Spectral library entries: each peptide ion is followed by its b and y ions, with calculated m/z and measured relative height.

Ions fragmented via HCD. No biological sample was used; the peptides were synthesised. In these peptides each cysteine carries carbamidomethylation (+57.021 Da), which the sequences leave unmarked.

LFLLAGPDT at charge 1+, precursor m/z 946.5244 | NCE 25
460.204 <100> y5
374.244 <85> b3
558.365 <81> b5
615.386 <77> b6
389.167 <68> y4
573.288 <66> y6
332.145 <51> y3
487.328 <39> b4
686.372 <30> y7
261.160 <26> b2
827.466 <13> b8
833.440 <4> y8
712.439 <3> b7
235.092 <1> y2